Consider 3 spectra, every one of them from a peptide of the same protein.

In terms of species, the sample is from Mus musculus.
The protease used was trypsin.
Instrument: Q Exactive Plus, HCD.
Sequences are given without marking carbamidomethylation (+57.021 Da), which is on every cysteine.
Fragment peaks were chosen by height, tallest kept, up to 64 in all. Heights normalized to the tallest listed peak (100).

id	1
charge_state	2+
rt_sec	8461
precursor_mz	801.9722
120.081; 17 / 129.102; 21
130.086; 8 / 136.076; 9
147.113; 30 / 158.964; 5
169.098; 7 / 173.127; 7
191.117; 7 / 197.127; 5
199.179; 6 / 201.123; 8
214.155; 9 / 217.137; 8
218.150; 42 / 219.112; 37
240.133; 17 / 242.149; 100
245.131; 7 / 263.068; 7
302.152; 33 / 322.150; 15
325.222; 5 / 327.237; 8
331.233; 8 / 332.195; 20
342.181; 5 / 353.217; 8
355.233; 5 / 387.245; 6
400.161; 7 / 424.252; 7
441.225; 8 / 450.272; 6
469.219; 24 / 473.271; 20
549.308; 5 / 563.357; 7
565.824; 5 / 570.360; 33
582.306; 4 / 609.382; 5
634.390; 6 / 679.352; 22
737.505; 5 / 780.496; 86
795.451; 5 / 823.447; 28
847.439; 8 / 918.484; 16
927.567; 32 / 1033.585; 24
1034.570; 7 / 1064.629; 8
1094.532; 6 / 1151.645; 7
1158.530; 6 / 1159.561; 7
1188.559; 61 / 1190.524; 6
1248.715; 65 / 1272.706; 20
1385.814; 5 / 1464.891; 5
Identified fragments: 147.113 is y_1, 218.150 is y_2, 331.233 is y_3, 570.360 is y_6, 780.496 is y_8, 927.567 is y_9, 1064.629 is y_10, 1151.645 is y_11, 1248.715 is y_12, 242.149 is b_3, 355.233 is b_4, 823.447 is b_8, 1033.585 is b_10, 565.824 is b_11 2+, 1272.706 is b_13, 1385.814 is b_14, 129.102 is y_1-H2O, 130.086 is y_1-NH3, 201.123 is y_2-NH3, 214.155 is a_3, 327.237 is a_4, 795.451 is a_8, 169.098 is int. PA, 240.133 is int. PAA, 322.150 is int. PSH, 353.217 is int. LPAA, 424.252 is int. PAAIA, 450.272 is int. PLPAA, 469.219 is int. PSHF, 563.357 is int. PLPAAI, 679.352 is int. PSHFPL, 120.081 is F immonium
ID: AGILPSHFPLPAAIAK
Conf.: 99%

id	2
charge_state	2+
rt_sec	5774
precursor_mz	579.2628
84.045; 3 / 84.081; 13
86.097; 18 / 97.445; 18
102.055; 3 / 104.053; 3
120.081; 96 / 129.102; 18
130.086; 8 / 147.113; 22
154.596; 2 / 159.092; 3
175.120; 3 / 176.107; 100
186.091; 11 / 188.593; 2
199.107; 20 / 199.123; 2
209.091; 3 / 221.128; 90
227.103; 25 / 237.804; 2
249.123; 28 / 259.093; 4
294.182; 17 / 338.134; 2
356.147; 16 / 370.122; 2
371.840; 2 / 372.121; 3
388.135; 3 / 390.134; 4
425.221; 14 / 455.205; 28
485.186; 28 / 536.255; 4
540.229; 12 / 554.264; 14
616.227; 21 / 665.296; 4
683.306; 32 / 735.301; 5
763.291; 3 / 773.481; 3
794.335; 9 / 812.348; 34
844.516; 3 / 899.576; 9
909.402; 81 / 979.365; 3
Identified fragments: 147.113 is y_1, 294.182 is y_2, 425.221 is y_3, 554.264 is y_4, 683.306 is y_5, 812.348 is y_6, 909.402 is y_7, 455.205 is y_7 2+, 249.123 is b_2, 129.102 is y_1-H2O, 130.086 is y_1-NH3, 536.255 is y_4-H2O, 665.296 is y_5-H2O, 794.335 is y_6-H2O, 221.128 is a_2, 199.107 is int. TP, 209.091 is int. PE-H2O, 227.103 is int. PE, 259.093 is int. EE, 338.134 is int. PEE-H2O, 356.147 is int. PEE, 370.122 is int. EEE-H2O, 372.121 is int. EEM-H2O, 388.135 is int. EEE, 390.134 is int. EEM, 485.186 is int. PEEE, 616.227 is int. PEEEM, 763.291 is int. PEEEMF, 84.045 is E-H2O immonium, 84.081 is K-NH3 immonium, 102.055 is E immonium, 104.053 is M immonium, 120.081 is F immonium
ID: FTPEEEMFK
Conf.: 99%

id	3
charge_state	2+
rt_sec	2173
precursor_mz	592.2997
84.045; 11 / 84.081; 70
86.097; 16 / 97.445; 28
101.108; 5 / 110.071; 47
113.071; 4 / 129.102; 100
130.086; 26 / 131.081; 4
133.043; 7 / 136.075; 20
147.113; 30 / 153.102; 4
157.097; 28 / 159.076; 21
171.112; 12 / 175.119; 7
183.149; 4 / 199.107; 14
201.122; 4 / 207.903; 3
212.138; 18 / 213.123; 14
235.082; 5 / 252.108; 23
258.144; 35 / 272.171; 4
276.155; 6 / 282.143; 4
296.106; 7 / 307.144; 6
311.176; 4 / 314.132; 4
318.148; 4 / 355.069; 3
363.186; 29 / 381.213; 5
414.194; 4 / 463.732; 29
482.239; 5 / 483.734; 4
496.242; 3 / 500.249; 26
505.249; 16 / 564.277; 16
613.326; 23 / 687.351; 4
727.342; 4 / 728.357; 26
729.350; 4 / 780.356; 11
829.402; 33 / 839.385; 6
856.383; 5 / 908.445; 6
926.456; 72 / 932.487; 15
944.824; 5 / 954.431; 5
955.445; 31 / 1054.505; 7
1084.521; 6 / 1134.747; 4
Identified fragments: 147.113 is y_1, 276.155 is y_2, 363.186 is y_3, 500.249 is y_4, 613.326 is y_5, 728.357 is y_6, 829.402 is y_7, 926.456 is y_8, 463.732 is y_8 2+, 1084.521 is y_10, 157.097 is b_2, 258.144 is b_3, 908.445 is b_9, 130.086 is y_1-NH3, 482.239 is y_4-H2O, 505.249 is y_9-H2O 2+, 129.102 is a_2, 131.081 is int. GT-CO, 159.076 is int. GT, 171.112 is int. TP-CO, 199.107 is int. TP, 314.132 is int. PTD, 564.277 is int. PTDIH, 84.045 is E-H2O immonium, 84.081 is K-NH3 immonium, 86.097 is L/I immonium, 101.108 is K immonium, 110.071 is H immonium
ID: VGTPTDIHSEK
Conf.: 99%

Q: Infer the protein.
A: Ankyrin-2 (Ank2, Q8C8R3).